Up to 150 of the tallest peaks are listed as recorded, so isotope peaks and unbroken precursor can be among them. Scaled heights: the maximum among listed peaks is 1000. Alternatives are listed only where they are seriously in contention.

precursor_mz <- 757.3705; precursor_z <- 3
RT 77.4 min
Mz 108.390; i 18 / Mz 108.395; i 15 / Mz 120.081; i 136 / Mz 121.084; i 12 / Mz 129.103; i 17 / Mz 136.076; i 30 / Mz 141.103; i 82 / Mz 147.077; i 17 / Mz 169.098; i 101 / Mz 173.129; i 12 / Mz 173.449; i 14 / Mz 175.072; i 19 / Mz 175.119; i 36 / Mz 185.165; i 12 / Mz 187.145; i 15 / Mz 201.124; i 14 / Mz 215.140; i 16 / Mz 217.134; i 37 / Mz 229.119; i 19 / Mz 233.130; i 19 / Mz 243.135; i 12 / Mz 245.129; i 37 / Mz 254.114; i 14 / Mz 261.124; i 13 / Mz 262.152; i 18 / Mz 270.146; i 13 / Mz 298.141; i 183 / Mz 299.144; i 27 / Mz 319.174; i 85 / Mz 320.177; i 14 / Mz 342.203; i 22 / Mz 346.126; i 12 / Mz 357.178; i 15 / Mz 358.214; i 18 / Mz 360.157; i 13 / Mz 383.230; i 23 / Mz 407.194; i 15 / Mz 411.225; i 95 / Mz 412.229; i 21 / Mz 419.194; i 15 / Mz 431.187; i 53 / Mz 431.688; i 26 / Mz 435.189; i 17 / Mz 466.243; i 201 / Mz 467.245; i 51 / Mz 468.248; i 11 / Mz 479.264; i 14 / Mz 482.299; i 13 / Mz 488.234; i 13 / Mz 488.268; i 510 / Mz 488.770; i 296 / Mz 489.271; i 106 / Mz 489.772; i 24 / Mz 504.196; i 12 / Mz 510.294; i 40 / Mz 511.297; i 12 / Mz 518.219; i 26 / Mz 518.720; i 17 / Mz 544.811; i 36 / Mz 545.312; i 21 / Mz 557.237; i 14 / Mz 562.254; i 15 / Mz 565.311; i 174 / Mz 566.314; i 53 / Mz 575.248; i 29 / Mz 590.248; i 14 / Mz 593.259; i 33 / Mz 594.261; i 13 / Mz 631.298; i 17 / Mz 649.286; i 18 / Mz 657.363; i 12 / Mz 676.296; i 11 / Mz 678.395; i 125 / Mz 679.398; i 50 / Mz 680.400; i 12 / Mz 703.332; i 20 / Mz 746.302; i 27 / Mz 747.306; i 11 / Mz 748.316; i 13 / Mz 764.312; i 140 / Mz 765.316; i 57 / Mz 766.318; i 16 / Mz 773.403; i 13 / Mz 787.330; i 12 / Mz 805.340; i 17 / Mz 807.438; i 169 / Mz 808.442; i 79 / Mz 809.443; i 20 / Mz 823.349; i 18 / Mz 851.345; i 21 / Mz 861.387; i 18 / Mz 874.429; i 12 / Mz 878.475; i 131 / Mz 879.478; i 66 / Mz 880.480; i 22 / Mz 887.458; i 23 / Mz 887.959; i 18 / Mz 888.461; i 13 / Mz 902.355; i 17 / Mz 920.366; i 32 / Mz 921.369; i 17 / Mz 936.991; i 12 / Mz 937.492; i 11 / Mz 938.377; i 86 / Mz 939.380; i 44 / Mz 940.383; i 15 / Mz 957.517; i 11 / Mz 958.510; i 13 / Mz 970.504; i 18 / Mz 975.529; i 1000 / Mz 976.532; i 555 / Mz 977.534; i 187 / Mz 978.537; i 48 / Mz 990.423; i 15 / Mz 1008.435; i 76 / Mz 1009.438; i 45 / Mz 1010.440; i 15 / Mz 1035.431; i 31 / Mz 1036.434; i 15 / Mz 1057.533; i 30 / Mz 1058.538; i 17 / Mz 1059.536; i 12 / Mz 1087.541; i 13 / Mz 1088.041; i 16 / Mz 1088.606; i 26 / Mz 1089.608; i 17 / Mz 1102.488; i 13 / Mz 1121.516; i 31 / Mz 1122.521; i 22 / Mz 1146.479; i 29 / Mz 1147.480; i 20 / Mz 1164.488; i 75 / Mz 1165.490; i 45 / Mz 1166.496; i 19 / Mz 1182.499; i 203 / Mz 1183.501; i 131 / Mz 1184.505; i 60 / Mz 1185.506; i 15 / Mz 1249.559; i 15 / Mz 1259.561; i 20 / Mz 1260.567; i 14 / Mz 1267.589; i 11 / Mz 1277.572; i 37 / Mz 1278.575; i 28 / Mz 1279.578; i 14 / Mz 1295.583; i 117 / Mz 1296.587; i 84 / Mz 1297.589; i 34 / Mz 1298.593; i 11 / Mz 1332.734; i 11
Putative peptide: SSPYGTTEDPFIPAELVFGSR (confident, 99%)
Elemental formula: C103H152N24O34
Precursor mass error: -0.3 ppm
Intensity explained: 83%
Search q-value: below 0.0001
Stretches of unproven order: P3-Y4, G5-T6, T7-E8
Fragment matches:
120.08 → immonium F
121.08 → immonium F isotope
136.08 → immonium Y
141.10 → int(PA-CO)
147.08 → a(2)
169.10 → int(PA)
175.07 → b(2)
175.12 → y(1)
215.14 → int(EL-CO)
217.13 → int(PF-CO)
233.13 → int(PY-CO)
243.14 → int(EL)
245.13 → int(PF)
254.11 → b(3)-H2O
261.12 → int(PY)
262.15 → y(2)
298.14 → int(PAE)
299.14 → int(PAE) isotope
319.17 → y(3)
320.18 → y(3) isotope
342.20 → int(ELV)
346.13 → int(TED)
358.21 → int(PFI)
360.16 → int(DPF)
407.19 → a(4)
411.23 → int(IPAE)
412.23 → int(IPAE) isotope
419.19 → int(PYGT)
435.19 → b(4)
466.24 → y(4)
467.25 → y(4) isotope
468.25 → y(4) 2nd isotope
479.26 → y(9)-H2O²⁺
488.27 → y(9)²⁺
488.77 → y(9)²⁺ isotope
489.27 → int(ELVF)
510.29 → int(PAELV)
511.30 → int(PAELV) isotope
544.81 → y(10)²⁺
545.31 → y(10)²⁺ isotope
565.31 → y(5)
566.31 → y(5) isotope
575.25 → b(6)-H2O
593.26 → b(6)
594.26 → b(6) isotope
649.29 → int(PYGTTE)
657.36 → int(PAELVF)
676.30 → b(7)-H2O
678.40 → y(6)
679.40 → y(6) isotope
680.40 → y(6) 2nd isotope
805.34 → b(8)-H2O
807.44 → y(7)
808.44 → y(7) isotope
809.44 → y(7) 2nd isotope
823.35 → b(8)
878.48 → y(8)
879.48 → y(8) isotope
880.48 → y(8) 2nd isotope
920.37 → b(9)-H2O
921.37 → b(9)-H2O isotope
938.38 → b(9)
939.38 → b(9) isotope
940.38 → b(9) 2nd isotope
957.52 → y(9)-H2O
958.51 → y(9)-NH3
975.53 → y(9)
976.53 → y(9) isotope
977.53 → y(9) 2nd isotope
978.54 → y(9) 3rd isotope
1035.43 → b(10)
1036.43 → b(10) isotope
1088.61 → y(10)
1089.61 → y(10) isotope
1164.49 → b(11)-H2O
1165.49 → b(11)-H2O isotope
1166.50 → b(11)-H2O 2nd isotope
1182.50 → b(11)
1183.50 → b(11) isotope
1184.51 → b(11) 2nd isotope
1185.51 → b(11) 3rd isotope
1267.59 → a(12)
1277.57 → b(12)-H2O
1278.58 → b(12)-H2O isotope
1279.58 → b(12)-H2O 2nd isotope
1295.58 → b(12)
1296.59 → b(12) isotope
1297.59 → b(12) 2nd isotope
1298.59 → b(12) 3rd isotope
1332.73 → y(12)

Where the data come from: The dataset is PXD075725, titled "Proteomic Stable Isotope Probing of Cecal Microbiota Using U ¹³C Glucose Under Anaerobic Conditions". Proteins were proteolysed with trypsin. For these measurements the instrument was Orbitrap Fusion Lumos and fragmentation was done by HCD.